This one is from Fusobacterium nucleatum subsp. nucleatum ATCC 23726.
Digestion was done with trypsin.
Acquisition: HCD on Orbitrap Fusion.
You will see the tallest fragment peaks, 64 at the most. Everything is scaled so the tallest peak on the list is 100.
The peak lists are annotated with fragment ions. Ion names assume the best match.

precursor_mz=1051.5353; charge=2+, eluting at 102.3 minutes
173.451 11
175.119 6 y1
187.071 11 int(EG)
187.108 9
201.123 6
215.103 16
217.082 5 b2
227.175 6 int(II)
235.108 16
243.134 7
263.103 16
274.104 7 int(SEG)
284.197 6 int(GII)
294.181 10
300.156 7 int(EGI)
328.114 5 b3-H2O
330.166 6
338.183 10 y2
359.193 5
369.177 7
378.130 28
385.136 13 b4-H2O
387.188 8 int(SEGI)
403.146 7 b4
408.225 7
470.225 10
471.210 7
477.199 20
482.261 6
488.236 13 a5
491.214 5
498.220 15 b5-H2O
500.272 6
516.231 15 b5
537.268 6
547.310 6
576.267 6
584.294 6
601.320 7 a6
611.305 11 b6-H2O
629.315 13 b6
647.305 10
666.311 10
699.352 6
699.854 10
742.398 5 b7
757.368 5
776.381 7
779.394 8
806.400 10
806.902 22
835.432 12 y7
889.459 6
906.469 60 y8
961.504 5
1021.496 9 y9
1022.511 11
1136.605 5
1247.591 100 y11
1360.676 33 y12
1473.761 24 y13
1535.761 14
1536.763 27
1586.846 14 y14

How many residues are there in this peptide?
Residue count: 19.

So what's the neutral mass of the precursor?
With 1.00728 as the proton mass, (m/z − 1.00728) × 2 = 2101.056 Da.

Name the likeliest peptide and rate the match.
ESEGIIILPEDAPIGTEYR
Confidence in the match: firm, 99%